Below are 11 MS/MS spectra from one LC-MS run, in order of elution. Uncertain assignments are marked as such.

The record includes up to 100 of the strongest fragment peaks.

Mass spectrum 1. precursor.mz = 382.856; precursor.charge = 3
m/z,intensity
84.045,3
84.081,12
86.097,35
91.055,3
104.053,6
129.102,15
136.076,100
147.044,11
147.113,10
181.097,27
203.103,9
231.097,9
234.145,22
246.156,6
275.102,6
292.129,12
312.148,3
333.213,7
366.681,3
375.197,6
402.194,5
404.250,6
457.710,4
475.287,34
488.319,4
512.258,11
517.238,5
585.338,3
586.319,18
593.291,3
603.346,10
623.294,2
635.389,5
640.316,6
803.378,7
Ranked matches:
1) ITEYQHEAR	secure, 99%
Marked peaks: E-H2O immonium 84.045, L/I immonium 86.097, Y immonium 136.076, int. TE-CO 203.103, int. TE 231.097, y2 246.156, y5-NH3++ 312.148, y3 375.197, y6++ 402.194, y7-H2O++ 457.710, y4 512.258, y8++ 517.238, y5-NH3 623.294, y5 640.316, y6 803.378
Further peaks fit a co-eluting peptide: YQAAVSK [z=2] - y1 147.113, y2 234.145, b2 292.129, y3 333.213, y4 404.250, y5 475.287, y6 603.346

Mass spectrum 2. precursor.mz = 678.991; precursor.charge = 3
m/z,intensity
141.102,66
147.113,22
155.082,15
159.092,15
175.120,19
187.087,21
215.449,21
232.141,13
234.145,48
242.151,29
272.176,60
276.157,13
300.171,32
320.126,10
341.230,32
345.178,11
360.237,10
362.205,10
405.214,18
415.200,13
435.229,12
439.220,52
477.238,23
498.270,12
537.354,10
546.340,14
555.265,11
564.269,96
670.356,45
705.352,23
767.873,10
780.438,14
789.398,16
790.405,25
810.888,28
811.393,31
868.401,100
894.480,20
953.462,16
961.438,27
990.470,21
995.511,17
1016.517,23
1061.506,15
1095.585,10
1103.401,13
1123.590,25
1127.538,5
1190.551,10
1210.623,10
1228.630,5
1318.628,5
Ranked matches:
1) LWDSSQKEAGGSGGNNGSRK	probable, 90%
Marked peaks: y1 147.113, W immonium 159.092, a2 272.176, b2 300.171, b3 415.200, y8 789.398, y17++ 810.888, y17++ M+1 811.393, y18++ 868.401, y19++ 961.438, y11 990.470, y12 1061.506, y13 1190.551

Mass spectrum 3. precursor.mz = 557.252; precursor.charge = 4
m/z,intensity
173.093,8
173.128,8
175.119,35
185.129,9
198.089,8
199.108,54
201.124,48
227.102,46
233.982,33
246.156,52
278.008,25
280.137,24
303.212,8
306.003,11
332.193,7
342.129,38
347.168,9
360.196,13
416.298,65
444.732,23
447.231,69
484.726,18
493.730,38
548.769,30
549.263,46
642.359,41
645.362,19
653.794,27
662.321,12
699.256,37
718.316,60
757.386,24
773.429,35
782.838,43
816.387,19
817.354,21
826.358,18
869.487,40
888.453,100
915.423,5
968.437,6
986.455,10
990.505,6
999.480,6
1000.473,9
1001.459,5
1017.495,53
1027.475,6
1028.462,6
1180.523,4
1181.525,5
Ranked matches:
1) ARQEFEERMEEESQSQGR	probable, 90%
Marked peaks: y1 175.119, y3 360.196, y4 447.231, b10++ 653.794, y6 662.321, b11++ 718.316, b12++ 782.838, b13-H2O++ 817.354, b13++ 826.358

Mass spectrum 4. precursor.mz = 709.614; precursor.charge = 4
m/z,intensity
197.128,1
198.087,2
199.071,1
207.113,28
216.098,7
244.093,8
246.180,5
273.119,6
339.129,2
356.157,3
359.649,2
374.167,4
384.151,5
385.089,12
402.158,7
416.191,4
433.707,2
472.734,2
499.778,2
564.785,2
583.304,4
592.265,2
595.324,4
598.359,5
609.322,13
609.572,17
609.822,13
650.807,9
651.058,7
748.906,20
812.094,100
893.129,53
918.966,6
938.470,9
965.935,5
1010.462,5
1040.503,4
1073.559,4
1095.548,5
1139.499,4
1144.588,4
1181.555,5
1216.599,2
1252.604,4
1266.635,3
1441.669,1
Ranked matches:
1) SAGGEPGLEAGRAADSGERPLATSPPGTVK	probable, 90%
Marked peaks: b3-H2O 198.087, b3 216.098, int. GGE 244.093, y2 246.180, b4 273.119, a5 374.167, b5-H2O 384.151, b5 402.158, y6 598.359, y15++ 748.906, y25+++ 812.094, y28+++ 893.129, b26++ 1216.599

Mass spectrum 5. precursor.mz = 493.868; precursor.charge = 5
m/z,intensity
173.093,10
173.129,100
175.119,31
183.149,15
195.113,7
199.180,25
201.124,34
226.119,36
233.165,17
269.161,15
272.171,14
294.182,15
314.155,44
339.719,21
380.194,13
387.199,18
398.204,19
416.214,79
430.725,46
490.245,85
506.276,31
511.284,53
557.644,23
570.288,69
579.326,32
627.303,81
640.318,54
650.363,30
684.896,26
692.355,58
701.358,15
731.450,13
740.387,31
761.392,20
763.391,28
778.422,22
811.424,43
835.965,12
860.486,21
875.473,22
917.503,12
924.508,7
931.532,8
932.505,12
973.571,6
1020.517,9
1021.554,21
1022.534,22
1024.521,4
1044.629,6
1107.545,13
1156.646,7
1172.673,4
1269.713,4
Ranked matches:
1) KSAEPGPQAPRPLDPLALHSMPR	secure, 99%
Marked peaks: y1 175.119, b3-H2O 269.161, y2 272.171, y5++ 314.155, int. PGPQ 380.194, b8++ 398.204, b4 416.214, y4 490.245, y9++ 511.284, y15+++ 557.644, b6 570.288, int. PRPLD 579.326, y5 627.303, y6 740.387, y7 811.424, y15++ 835.965, y8 924.508, y9 1021.554
Further peaks fit a co-eluting peptide: AGPAWMVTR [z=2] - b3 226.119, y4 506.276, y5 692.355, y6 763.391

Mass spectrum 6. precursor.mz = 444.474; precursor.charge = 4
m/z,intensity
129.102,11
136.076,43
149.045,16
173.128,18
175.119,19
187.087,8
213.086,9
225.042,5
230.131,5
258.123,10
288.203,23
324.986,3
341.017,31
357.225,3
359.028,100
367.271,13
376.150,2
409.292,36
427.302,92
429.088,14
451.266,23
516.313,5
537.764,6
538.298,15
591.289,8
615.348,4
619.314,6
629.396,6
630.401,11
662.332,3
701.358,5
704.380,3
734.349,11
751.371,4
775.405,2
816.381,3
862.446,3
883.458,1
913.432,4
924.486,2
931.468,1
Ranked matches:
1) SLRFDDKPDYSYLR	secure, 99%
Marked peaks: Y immonium 136.076, a2 173.128, y1 175.119, y2 288.203, b3 357.225, int. PDY 376.150, y3 451.266, b9++ 537.764, y4 538.298, b5 619.314, y5 701.358, b6 734.349, y6 816.381, b7 862.446, y7 913.432

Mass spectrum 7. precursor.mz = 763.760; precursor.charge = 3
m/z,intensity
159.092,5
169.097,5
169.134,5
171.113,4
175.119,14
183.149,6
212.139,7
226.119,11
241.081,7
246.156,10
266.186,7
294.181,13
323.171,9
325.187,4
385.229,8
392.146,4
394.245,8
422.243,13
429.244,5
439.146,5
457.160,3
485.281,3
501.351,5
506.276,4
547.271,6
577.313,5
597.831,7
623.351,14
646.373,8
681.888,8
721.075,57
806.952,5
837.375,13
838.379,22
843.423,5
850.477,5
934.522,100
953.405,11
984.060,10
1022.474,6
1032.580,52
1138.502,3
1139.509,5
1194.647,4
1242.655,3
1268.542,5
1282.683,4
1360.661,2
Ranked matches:
1) AGPPVPASHIAPTPVQPPMIRR	probable, 90%
Marked peaks: int. PA 169.097, y1 175.119, b3 226.119, int. PPV 294.181, b4 323.171, int. PVQ 325.187, y6++ 385.229, a5 394.245, b5 422.243, int. PASHI 506.276, int. PASHIA 577.313, y11++ 646.373, y12++ 681.888, y20+++ 721.075, y14++ 806.952, y15++ 850.477, y17++ 934.522, y18++ 984.060, y19++ 1032.580

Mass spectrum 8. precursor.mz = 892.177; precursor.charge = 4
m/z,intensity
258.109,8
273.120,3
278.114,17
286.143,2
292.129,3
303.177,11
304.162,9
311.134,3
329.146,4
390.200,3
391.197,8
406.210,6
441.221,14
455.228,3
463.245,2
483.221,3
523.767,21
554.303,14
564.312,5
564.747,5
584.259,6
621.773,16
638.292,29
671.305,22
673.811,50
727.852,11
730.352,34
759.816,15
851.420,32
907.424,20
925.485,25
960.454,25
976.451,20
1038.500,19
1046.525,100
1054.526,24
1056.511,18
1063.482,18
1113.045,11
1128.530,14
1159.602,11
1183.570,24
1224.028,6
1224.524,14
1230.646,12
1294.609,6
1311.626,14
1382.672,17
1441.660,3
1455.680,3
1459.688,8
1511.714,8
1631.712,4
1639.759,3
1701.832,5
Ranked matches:
1) GFSWENRHNNVLSGQSLQEAQEEGNSILHER	secure, 99%
Marked peaks: int. SGQ 273.120, b3 292.129, y2 304.162, int. QEA-H2O 311.134, int. QEA 329.146, y3 441.221, y8++ 463.245, y4 554.303, b9++ 564.747, b10++ 621.773, b11++ 671.305, b12++ 727.852, y23+++ 851.420, b16++ 907.424, y8 925.485, y9 1054.526, y19++ 1056.511, y20++ 1113.045, y10 1183.570, b10-H2O 1224.524, y11-NH3 1294.609, y11 1311.626, y12 1382.672, y13 1511.714, y14 1639.759

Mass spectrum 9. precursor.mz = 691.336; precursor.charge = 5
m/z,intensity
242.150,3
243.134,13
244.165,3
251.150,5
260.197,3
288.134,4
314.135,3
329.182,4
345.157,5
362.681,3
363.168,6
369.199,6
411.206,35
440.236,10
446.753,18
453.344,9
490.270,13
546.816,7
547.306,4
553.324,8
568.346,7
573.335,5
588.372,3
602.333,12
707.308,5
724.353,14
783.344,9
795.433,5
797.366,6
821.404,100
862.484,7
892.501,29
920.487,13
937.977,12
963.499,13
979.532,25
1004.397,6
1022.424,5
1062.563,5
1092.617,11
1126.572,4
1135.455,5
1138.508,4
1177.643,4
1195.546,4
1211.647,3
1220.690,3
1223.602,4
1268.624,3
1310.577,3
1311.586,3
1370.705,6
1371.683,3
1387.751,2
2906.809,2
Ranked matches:
1) LEPSPESEAVEKDEDYWEVQISPELLAHGR	probable, 90%
Marked peaks: b2 243.134, int. EPS 314.135, int. QIS 329.182, y3 369.199, y4 440.236, y8++ 446.753, y9++ 490.270, y10++ 546.816, y5 553.324, y11-NH3++ 602.333, y8 892.501, y9 979.532, y10 1092.617

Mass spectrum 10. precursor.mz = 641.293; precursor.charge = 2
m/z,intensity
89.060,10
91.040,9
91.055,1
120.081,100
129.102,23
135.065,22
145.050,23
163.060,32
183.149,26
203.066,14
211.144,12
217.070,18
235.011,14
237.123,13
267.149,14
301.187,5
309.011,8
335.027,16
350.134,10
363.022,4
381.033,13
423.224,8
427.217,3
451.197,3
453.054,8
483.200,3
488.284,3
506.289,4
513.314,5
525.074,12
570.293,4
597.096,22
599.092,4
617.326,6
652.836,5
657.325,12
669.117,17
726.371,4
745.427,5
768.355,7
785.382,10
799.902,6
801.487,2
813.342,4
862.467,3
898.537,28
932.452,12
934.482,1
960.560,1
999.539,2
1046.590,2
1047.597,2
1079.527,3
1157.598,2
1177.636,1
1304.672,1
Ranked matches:
1) SDFFQSFFEK	secure, 99%
Marked peaks: F immonium 120.081, y1-H2O 129.102, b2 203.066, b3 350.134, y3 423.224, y4 570.293, y5 657.325, y6-NH3 768.355, y6 785.382, y7 932.452, y8 1079.527

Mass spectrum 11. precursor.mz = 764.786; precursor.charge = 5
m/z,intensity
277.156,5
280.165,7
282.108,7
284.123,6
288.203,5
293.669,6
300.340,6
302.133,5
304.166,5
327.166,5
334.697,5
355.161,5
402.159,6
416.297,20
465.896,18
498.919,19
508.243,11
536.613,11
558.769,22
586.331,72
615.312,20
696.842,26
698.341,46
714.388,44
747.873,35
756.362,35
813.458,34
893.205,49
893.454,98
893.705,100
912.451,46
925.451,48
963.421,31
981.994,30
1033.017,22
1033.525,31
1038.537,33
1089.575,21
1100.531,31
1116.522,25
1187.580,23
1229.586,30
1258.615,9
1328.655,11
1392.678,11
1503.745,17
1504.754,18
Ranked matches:
1) SYPSLTTKVEESGEHVILGTGELYLDCVMHDLRK	uncertain, 60%
2) something else	uncertain, 40%
Marked peaks: y5++ 334.697, y3 416.297, y9++ 558.769, y10++ 615.312, y11++ 696.842, y16++ 925.451, y17++ 981.994, y18++ 1038.537, y9 1116.522, y11 1392.678

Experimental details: The sample material stems from Mus musculus. Nuclear extracts from 50 million cells, sonication and Benzonase digestion, overnight GFP-trap magnetic agarose immunoprecipitation, five washes. Proteolysis: trypsin. The peptide ions were fragmented by HCD; the mass spectrometer was Q Exactive HF-X.